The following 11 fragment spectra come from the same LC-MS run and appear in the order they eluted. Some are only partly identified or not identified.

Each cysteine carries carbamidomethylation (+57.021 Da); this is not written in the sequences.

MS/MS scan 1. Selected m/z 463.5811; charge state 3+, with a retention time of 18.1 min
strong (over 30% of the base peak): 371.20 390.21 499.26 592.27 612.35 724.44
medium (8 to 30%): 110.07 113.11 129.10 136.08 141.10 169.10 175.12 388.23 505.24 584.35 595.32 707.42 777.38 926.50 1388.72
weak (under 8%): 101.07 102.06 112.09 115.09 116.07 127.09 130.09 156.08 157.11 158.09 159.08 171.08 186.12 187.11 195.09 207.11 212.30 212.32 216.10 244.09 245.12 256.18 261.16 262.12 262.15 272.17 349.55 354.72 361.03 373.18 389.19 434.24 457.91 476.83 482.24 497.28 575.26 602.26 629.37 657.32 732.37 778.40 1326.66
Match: RVDQLK(prop)SDQSR selected as M+1 (confidence 0.90)
Molecular formula: C56H98N20O21
Neutral mass: 1387.721 Da (M+1 peak)
Order not fixed by the main ion series: R1-V2
Marked peaks:
mz,ion
101.07,imm(Q)
112.09,imm(R-NH3)
157.11,y1-H2O
158.09,y1-NH3
175.12,y1
216.10,QS internal
244.09,DQ internal
245.12,y2-NH3
256.18,b2
262.15,y2
371.20,b3
373.18,y3-NH3
390.21,y3
482.24,b4-NH3
499.26,b4
505.24,y4
584.35,a5
592.27,y5
595.32,b5-NH3
612.35,b5

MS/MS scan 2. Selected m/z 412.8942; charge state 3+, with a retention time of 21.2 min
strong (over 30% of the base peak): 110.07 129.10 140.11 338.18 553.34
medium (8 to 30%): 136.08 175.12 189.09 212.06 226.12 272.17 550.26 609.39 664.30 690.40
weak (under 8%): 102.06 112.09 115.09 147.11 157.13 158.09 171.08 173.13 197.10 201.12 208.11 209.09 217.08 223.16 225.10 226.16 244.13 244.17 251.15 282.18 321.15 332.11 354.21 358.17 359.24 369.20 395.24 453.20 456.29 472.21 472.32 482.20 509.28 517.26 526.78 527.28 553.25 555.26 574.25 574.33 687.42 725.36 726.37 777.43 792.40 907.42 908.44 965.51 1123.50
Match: K(prop)SSTSHPK(prop)PR (confidence 0.90)
Molecular formula: C53H89N17O17
Neutral mass: 1235.661 Da
Order not fixed by the main ion series: S2-T4
Marked peaks:
mz,ion
110.07,imm(H)
112.09,imm(R-NH3)
157.13,a1
158.09,y1-NH3
175.12,y1
244.17,a2
272.17,y2
456.29,y3
526.78,y9²⁺
553.34,y4
690.40,y5
777.43,y6
965.51,b8

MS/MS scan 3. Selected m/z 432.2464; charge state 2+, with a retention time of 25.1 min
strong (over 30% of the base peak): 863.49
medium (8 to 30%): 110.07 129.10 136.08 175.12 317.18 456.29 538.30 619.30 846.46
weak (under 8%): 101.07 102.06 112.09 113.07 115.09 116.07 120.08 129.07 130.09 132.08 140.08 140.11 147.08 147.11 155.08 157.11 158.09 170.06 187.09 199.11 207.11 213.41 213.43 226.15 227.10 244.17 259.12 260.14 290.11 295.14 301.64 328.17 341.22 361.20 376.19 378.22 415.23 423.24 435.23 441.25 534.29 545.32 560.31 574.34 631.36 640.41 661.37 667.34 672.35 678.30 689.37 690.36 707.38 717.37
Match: RFGK(prop)GSR (confidence 0.40)
Neutral mass: 862.478 Da
Marked peaks:
mz,ion
112.09,imm(R-NH3)
120.08,imm(F)
157.11,y1-H2O
158.09,y1-NH3
175.12,y1
361.20,b3
423.24,p-H2O²⁺
545.32,b4
560.31,y5
661.37,a6
672.35,b6-NH3
689.37,b6
690.36,y6-NH3
707.38,y6

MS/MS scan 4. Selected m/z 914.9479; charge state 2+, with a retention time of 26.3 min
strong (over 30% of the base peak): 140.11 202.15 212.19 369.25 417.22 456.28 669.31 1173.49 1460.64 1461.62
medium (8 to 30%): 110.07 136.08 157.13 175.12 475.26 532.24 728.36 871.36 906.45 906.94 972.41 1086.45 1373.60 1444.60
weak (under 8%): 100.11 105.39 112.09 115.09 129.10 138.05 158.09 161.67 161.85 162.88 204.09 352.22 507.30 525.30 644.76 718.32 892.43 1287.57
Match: K(prop)K(prop)SSISNTSDHDGANR (confidence 0.85)
Molecular formula: C73H121N25O30
Neutral mass: 1827.881 Da
Order not fixed by the main ion series: S4-I5, S9-D10, G13-N15
Marked peaks:
mz,ion
110.07,imm(H)
112.09,imm(R-NH3)
157.13,a1
158.09,y1-NH3
175.12,y1
352.22,b2-NH3
369.25,b2
417.22,y4
456.28,b3
525.30,b4-H2O
532.24,y5
669.31,y6
871.36,y8
972.41,y9
1086.45,y10
1173.49,y11
1373.60,y13
1460.64,y14

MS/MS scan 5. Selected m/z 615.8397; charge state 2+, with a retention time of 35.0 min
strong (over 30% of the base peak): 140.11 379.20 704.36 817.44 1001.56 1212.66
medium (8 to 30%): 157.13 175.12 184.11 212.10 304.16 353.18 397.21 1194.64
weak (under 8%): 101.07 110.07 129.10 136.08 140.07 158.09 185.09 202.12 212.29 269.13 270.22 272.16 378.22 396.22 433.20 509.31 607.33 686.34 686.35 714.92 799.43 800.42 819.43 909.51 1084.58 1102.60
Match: QTK(prop)LSK(prop)EER (confidence 0.90)
Molecular formula: C52H91N15O19
Neutral mass: 1229.665 Da
Order not fixed by the main ion series: S5-K6
Marked peaks:
mz,ion
101.07,a1
158.09,y1-NH3
175.12,y1
202.12,a2
212.10,b2-H2O
272.16,SK(prop) internal
304.16,y2
396.22,b3-H2O
397.21,b3-NH3
433.20,y3
509.31,b4-H2O
686.35,y5-H2O
704.36,y5
799.43,y6-H2O
800.42,y6-NH3
817.44,y6
909.51,b7-H2O
1001.56,y7
1102.60,y8

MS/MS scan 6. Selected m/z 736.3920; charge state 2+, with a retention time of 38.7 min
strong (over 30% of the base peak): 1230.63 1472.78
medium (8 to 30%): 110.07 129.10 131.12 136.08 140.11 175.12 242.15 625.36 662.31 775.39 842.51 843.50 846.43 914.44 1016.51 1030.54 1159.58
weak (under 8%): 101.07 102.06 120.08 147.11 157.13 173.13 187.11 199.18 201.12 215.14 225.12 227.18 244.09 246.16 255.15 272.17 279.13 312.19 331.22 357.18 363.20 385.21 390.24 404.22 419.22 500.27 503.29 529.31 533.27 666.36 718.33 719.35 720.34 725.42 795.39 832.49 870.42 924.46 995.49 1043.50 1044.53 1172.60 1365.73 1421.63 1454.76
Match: LQAEK(prop)AIEEQTR (confidence 0.90)
Molecular formula: C62H106N18O23
Neutral mass: 1470.769 Da
Order not fixed by the main ion series: L1-Q2, Q10-T11
Marked peaks:
mz,ion
101.07,imm(Q)
102.06,imm(E)
175.12,y1
225.12,b2-NH3
242.15,b2
385.21,AEK(prop) internal
404.22,y3
533.27,y4
662.31,y5
775.39,y6
846.43,y7
1030.54,y8
1159.58,y9
1230.63,y10

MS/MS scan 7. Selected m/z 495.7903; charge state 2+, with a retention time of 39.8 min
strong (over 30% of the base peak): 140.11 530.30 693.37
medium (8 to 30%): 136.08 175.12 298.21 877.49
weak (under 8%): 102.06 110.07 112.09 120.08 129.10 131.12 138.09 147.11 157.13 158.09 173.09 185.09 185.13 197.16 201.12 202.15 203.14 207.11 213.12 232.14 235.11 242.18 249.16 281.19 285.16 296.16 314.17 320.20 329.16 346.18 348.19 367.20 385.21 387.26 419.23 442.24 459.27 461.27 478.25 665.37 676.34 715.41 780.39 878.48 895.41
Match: LK(prop)YALNGR (confidence 0.90)
Molecular formula: C45H75N13O12
Neutral mass: 989.566 Da
Order not fixed by the main ion series: none
Marked peaks:
mz,ion
112.09,imm(R-NH3)
136.08,imm(Y)
157.13,AL-CO internal
158.09,y1-NH3
175.12,y1
185.13,AL internal
207.11,YA-CO internal
232.14,y2
235.11,YA internal
281.19,b2-NH3
285.16,LNG internal
298.21,b2
320.20,K(prop)Y-CO internal
329.16,y3-NH3
346.18,y3
348.19,K(prop)Y internal
419.23,K(prop)YA internal
442.24,y4-NH3
459.27,y4
461.27,b3
530.30,y5
676.34,y6-NH3
693.37,y6
877.49,y7

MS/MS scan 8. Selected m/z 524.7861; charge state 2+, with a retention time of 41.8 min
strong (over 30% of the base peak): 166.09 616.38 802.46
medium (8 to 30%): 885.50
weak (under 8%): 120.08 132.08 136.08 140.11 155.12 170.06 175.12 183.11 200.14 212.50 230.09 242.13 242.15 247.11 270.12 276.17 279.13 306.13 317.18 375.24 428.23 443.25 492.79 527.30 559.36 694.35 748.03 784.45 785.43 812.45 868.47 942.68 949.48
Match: VM(ox)WGK(prop)VTR (confidence 0.90)
Molecular formula: C47H77N13O12S
Neutral mass: 1047.558 Da
Order not fixed by the main ion series: V1-M2
Marked peaks:
mz,ion
175.12,y1
183.11,b2-CH4SO
242.15,GK(prop) internal
247.11,b2
276.17,y2
375.24,y3
428.23,WGK(prop) internal
492.79,p-CH4SO²⁺
527.30,WGK(prop)V internal
559.36,y4
616.38,y5
784.45,y6-H2O
785.43,y6-NH3
802.46,y6

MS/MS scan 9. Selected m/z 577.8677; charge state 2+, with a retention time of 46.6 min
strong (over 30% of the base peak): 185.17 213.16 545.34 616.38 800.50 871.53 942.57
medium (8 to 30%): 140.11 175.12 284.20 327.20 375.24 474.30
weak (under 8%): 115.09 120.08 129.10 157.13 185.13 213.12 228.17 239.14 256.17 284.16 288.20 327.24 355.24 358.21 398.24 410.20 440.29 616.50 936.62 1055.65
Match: VLAAK(prop)AAVSLR (confidence 0.90)
Molecular formula: C52H95N15O14
Neutral mass: 1153.721 Da
Order not fixed by the main ion series: none
Marked peaks:
mz,ion
157.13,LA-CO internal
175.12,y1
185.13,LA internal
185.17,a2
213.16,b2
228.17,AK(prop)-CO internal
256.17,AK(prop) internal
284.20,b3
288.20,y2
327.20,AAK(prop) internal
327.24,a4
355.24,b4
358.21,y3-NH3
375.24,y3
398.24,AAK(prop)A internal
440.29,LAAK(prop) internal
474.30,y4
545.34,y5
616.38,y6
800.50,y7
871.53,y8
942.57,y9
1055.65,y10

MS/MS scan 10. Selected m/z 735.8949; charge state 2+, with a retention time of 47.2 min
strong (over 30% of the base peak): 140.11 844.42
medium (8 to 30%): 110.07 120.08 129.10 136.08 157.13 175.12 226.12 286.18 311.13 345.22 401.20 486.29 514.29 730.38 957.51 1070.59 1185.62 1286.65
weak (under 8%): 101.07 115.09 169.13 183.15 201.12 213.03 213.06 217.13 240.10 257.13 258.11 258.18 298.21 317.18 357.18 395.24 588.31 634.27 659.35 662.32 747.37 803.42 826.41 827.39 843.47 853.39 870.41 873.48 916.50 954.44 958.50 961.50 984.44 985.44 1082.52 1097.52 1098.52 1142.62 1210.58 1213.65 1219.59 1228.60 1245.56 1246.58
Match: K(prop)TDIIPIASGEDR (confidence 0.90)
Molecular formula: C63H107N17O23
Neutral mass: 1469.775 Da
Order not fixed by the main ion series: A8-D12
Marked peaks:
mz,ion
157.13,a1
175.12,y1
258.18,a2
286.18,b2
401.20,b3
486.29,a4
514.29,b4
634.27,y6
747.37,y7
826.41,y8-H2O
827.39,y8-NH3
844.42,y8
957.51,y9
1070.59,y10
1185.62,y11
1286.65,y12

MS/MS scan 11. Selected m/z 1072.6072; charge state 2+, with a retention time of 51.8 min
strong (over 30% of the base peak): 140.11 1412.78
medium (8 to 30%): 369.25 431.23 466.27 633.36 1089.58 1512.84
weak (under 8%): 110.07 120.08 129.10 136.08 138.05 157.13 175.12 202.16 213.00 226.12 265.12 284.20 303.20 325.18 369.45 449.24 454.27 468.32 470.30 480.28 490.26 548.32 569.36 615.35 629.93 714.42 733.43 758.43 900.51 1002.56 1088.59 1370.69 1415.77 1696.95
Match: YTK(prop)K(prop)VPQVSTPTLVEVSR (confidence 0.40)
Neutral mass: 2143.200 Da
Marked peaks:
mz,ion
136.08,imm(Y)
175.12,y1
226.12,PQ internal
265.12,b2
284.20,K(prop)V internal
369.25,K(prop)K(prop) internal
431.23,b3-H2O
449.24,b3
468.32,K(prop)K(prop)V internal
470.30,TK(prop)K(prop) internal
490.26,y4
569.36,TK(prop)K(prop)V internal
615.35,b4-H2O
633.36,b4
714.42,b5-H2O
900.51,y8
1088.59,y10
1412.78,y13

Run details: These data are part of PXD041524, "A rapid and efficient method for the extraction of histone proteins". Material from Saccharomyces cerevisiae was analysed. The study develops a filter-aided sample preparation method using acidified ethanol to extract histones from yeast and mammalian cells, aiming to preserve histone integrity and prevent H3 N-terminal clipping. Histone modifications are then profiled by LC-MS/MS, including in fungal clinical isolates available in small amounts. Proteins were proteolysed with trypsin. Data acquired on Q Exactive HF.